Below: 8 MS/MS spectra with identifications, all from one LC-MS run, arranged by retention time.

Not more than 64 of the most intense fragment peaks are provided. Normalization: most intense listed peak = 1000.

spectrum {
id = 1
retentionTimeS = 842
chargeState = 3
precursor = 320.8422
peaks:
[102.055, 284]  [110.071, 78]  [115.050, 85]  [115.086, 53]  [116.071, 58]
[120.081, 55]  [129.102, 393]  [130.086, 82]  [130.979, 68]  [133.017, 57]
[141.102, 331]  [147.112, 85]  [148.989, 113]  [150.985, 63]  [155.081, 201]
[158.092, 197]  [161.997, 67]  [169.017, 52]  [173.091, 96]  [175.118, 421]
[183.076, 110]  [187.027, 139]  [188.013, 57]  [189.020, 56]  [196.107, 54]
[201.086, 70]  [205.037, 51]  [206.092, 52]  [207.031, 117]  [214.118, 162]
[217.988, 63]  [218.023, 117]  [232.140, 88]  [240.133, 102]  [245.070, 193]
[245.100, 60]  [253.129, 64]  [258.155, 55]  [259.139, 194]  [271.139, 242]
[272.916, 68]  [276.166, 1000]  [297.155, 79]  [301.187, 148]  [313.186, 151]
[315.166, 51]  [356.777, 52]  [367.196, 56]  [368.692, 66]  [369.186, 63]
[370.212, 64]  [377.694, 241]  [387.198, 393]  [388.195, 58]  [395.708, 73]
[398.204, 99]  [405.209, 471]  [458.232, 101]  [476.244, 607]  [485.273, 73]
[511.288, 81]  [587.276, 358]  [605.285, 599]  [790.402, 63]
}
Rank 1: LK[GG]EAETR
ID confidence: 99%
Elemental formula: C39H69N13O15
Share of listed intensity explained: 51%
Order taken from the database: L1-K2
Identified fragments:
immonium E: 102.055
y1-NH3: 158.092
int. EA-CO: 173.091
y1: 175.118
int. EA-H2O: 183.076
int. EA: 201.086
y2-H2O: 258.155
y2-NH3: 259.139
y2: 276.166
prec-NH3 3+: 315.166
y3-H2O: 387.198
y3: 405.209
y4-H2O: 458.232
y4: 476.244
b3: 485.273
y5-H2O: 587.276
y5: 605.285

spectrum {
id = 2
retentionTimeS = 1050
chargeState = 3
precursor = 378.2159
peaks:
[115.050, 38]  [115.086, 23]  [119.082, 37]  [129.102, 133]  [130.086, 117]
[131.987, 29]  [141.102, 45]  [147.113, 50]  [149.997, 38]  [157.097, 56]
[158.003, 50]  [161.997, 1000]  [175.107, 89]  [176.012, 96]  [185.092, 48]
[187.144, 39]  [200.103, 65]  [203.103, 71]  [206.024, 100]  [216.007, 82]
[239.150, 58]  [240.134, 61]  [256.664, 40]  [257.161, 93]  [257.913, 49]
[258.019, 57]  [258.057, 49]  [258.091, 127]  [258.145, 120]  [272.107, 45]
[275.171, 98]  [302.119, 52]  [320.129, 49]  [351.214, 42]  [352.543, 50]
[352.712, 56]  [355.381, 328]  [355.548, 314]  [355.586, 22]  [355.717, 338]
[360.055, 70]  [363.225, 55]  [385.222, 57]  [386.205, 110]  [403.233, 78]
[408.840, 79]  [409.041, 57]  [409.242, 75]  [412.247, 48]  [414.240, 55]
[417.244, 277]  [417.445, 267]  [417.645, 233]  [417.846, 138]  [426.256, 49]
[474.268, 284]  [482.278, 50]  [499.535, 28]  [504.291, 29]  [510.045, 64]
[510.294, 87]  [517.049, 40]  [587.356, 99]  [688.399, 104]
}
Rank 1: TTK[GG]TLAQQK
ID confidence: 99%
Elemental formula: C47H85N15O17
Share of listed intensity explained: 27%
Order taken from the database: none
Identified fragments:
y1-H2O: 129.102
y1-NH3: 130.086
y1: 147.113
a2: 175.107
b2-H2O: 185.092
b2: 203.103
y2-H2O: 257.161
y2-NH3: 258.145
y2: 275.171
y3-H2O: 385.222
y3-NH3: 386.205
y3: 403.233
a3: 417.244
y4: 474.268
y5: 587.356
y6: 688.399

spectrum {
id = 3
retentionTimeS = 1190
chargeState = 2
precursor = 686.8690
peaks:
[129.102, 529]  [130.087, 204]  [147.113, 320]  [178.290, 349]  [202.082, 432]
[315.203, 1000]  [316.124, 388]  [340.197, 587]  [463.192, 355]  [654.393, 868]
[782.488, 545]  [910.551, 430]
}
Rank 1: SNNFQKPK[GG]PAK
ID confidence: 98%
Elemental formula: C60H97N19O18
Share of listed intensity explained: 94%
Order taken from the database: S1-N2, P7-K8, P9-A10
Identified fragments:
y1-H2O: 129.102
y1-NH3: 130.087
y1: 147.113
b2: 202.082
y3: 315.203
b3: 316.124
int. PK[GG]: 340.197
b4: 463.192
y5: 654.393
y6: 782.488
y7: 910.551

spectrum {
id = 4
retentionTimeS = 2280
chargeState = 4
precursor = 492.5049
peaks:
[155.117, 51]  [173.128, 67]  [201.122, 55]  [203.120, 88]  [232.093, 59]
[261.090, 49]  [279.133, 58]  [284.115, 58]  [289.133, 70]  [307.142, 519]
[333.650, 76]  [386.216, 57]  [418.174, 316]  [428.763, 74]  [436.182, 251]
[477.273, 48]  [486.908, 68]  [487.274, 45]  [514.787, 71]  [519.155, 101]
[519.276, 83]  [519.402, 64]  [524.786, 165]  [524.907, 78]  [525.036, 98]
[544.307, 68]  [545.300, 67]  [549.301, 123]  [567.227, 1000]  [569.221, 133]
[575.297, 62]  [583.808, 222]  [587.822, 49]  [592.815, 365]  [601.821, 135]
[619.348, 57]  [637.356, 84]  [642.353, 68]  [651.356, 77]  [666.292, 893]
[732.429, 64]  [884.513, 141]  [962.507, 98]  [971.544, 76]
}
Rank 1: KLKETNGLSGSSVVMEC[Carbamidomethyl]K
ID confidence: 99%
Elemental formula: C81H143N23O29S2
Share of listed intensity explained: 71%
Order taken from the database: K1-G7, C17-K18
Identified fragments:
int. LS-CO: 173.128
int. LS: 201.122
int. SGS: 232.093
int. ME: 261.090
y4 2+: 284.115
y2-H2O: 289.133
y2: 307.142
y5 2+: 333.650
b7 2+: 386.216
y3-H2O: 418.174
y3: 436.182
b9-H2O 2+: 477.273
b10 2+: 514.787
b11-H2O 2+: 549.301
y4: 567.227
b12-H2O 2+: 592.815
b12 2+: 601.821
b13-H2O 2+: 642.353
b13 2+: 651.356
y5: 666.292
b8: 884.513
b9: 971.544

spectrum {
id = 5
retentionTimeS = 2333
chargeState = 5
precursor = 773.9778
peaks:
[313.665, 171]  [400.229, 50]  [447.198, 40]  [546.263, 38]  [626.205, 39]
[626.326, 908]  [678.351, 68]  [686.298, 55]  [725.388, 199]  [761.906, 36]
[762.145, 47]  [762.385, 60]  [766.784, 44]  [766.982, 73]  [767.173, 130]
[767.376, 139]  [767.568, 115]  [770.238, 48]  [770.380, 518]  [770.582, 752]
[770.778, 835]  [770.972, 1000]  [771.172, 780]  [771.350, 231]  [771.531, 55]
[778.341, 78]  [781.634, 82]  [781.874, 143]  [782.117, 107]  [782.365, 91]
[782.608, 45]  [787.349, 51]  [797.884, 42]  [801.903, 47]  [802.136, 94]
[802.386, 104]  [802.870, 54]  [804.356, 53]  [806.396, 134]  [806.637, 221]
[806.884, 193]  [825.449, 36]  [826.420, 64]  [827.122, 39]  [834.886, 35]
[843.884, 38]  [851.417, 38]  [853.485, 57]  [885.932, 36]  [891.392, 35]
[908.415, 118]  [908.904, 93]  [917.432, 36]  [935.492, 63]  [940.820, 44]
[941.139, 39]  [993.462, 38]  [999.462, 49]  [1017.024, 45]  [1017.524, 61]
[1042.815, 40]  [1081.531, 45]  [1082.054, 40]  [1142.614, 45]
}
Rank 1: EPTHVEESHSQQTTLEYGYKEHISTTKVPEQPR
ID confidence: 90%
Elemental formula: C167H257N47O59
Share of listed intensity explained: 61%
Order taken from the database: E1-H9, S10-Q12, T13-L15, G18-Y19, E21-I23, S24-T26, P29-E30, Q31-R33
Identified fragments:
y5 2+: 313.665
y3: 400.229
b4-H2O: 447.198
b5-H2O: 546.263
y5: 626.326
y17 3+: 678.351
b12-H2O 2+: 686.298
y6: 725.388
prec-H2O 5+: 770.380
prec-H2O 5+ 13C: 770.582
prec-H2O 5+ 13C2: 770.778
prec-H2O 5+ 13C3: 770.972
b20 3+: 782.365
b14-H2O 2+: 787.349
b7-H2O: 804.356
y14 2+: 825.449
y21 3+: 826.420
b15-H2O 2+: 843.884
y7: 853.485
b8-H2O: 891.392
b16-H2O 2+: 908.415
b16-NH3 2+: 908.904
y16 2+: 935.492
y24 3+: 940.820
y17 2+: 1017.024
y17 2+ 13C: 1017.524
y18 2+: 1081.531
y10: 1142.614

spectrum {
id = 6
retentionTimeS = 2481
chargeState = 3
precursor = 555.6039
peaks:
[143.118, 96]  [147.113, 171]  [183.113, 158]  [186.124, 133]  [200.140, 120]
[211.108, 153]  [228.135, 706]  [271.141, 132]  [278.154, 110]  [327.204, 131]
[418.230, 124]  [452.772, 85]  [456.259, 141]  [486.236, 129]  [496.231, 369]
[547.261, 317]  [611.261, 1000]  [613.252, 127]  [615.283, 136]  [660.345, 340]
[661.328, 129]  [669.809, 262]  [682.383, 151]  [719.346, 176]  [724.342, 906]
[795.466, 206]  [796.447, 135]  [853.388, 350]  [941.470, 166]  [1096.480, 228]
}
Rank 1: LNVK[GG]NEELDAM[Oxidation]MK
ID confidence: 90%
Lower-ranked matches: LNVK[GG]NEELDAMM[Oxidation]K (5%)
Positional isomers that this scan does not fully resolve.
Elemental formula: C68H117N19O25S2
Share of listed intensity explained: 78%
Order taken from the database: L1-N2, N5-E6, A10-M11
Identified fragments (best match):
y1: 147.113
a2: 200.140
b2-NH3: 211.108
b2: 228.135
y2: 278.154
b3: 327.204
int. NVK[GG]: 456.259
int. K[GG]NE: 486.236
y4: 496.231
y5-CH4SO: 547.261
y5: 611.261
y6-CH4SO: 660.345
y10 2+: 669.809
y11 2+: 719.346
y6: 724.342
y7: 853.388
b7: 941.470
y9: 1096.480

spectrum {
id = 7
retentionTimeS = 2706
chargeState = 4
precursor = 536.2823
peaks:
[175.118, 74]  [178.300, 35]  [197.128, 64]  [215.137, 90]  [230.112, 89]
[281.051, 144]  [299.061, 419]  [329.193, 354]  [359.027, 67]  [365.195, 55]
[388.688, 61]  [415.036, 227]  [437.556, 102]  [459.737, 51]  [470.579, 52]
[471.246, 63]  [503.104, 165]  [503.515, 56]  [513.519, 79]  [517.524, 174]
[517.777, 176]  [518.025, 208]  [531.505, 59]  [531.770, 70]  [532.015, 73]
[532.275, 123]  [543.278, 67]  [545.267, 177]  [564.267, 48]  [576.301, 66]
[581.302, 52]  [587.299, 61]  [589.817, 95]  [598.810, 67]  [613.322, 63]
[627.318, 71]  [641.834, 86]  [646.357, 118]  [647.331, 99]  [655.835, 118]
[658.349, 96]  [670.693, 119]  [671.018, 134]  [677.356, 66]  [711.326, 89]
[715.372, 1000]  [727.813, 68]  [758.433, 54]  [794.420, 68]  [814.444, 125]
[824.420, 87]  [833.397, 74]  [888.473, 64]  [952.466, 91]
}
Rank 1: ELK[GG]DNHILNHVGLTDGPR
ID confidence: 90%
Elemental formula: C91H148N30O30
Share of listed intensity explained: 39%
Order taken from the database: E1-H6, L8-H10, T14-D15, G16-P17
Identified fragments:
y1: 175.118
a2: 215.137
y3: 329.193
int. NHI: 365.195
y5: 545.267
y11-NH3 2+: 581.302
b9-H2O 2+: 587.299
y11 2+: 589.817
y12 2+: 646.357
b10-H2O 2+: 655.835
y6: 658.349
y7: 715.372
y8: 814.444
b6-H2O: 833.397

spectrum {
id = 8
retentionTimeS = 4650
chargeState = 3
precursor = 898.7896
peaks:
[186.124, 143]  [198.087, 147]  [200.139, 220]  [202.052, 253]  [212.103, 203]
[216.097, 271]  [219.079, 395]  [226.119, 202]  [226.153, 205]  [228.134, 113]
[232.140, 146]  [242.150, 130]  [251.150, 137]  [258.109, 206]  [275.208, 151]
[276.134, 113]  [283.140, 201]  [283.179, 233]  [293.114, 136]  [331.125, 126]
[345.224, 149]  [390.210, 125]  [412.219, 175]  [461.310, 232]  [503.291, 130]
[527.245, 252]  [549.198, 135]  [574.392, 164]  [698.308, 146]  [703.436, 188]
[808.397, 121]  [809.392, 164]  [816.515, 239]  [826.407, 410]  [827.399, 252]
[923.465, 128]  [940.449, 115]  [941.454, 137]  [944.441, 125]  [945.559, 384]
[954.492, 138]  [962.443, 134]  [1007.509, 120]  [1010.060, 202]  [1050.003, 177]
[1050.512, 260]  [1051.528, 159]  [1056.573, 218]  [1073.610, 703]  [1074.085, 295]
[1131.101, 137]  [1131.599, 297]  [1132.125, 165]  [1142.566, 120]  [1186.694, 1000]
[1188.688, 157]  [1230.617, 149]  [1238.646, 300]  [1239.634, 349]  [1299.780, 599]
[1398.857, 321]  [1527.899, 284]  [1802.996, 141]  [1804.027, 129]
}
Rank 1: AM[Oxidation]SQDGASQFQEVILQELELSVKK
ID confidence: 99%
Elemental formula: C116H192N30O41S
Share of listed intensity explained: 46%
Order taken from the database: A1-M2, S3-Q4, G6-Q9, F10-Q11, S21-V22
Identified fragments:
int. GAS-H2O: 198.087
int. GAS: 216.097
b2: 219.079
y2: 275.208
int. SQD: 331.125
y4: 461.310
b5: 549.198
y5: 574.392
y6: 703.436
y7: 816.515
y8: 945.559
y9-NH3: 1056.573
y9: 1073.610
y20 2+: 1131.101
y20 2+ 13C: 1131.599
y10: 1186.694
y22 2+: 1238.646
y11: 1299.780
y12: 1398.857
y13: 1527.899
y15: 1802.996

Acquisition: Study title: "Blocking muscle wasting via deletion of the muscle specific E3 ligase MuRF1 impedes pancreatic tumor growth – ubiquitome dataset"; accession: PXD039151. The sample analysed here came from Mus musculus. The study asks whether the muscle-specific E3 ubiquitin ligase MuRF1 is required for muscle wasting caused by pancreatic cancer. Wild-type and MuRF1 knockout mice received orthotopic KPC pancreatic tumor cells or saline (sham), and tibialis anterior muscles were collected over tumor progression. This dataset covers the ubiquitinome, measured on pooled muscle samples per group. The protease used was trypsin. Instrument used: Orbitrap Fusion Lumos. Fragmentation used: HCD.